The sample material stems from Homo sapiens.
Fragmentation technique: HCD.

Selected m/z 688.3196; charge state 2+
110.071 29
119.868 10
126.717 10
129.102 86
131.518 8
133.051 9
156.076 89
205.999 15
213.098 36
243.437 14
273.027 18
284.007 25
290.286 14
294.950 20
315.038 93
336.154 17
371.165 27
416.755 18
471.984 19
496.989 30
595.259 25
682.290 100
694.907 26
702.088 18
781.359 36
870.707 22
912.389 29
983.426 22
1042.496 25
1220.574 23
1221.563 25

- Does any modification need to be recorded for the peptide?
  No modifications to list.

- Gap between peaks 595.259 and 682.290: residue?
  Delta = 87.031; match: serine (S) (residue mass 87.032).

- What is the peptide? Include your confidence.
  KTYAMVSSHSAGH
P(correct): 99%
Could also be: none found

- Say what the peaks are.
  156.076 (y1) | 213.098 (y2) | 371.165 (y4) | 595.259 (y6) | 682.290 (y7) | 781.359 (y8) | 912.389 (y9) | 983.426 (y10) | 1220.574 (b12) | 336.154 (internal TYA) | 110.071 (imm H)

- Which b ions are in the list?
  b12.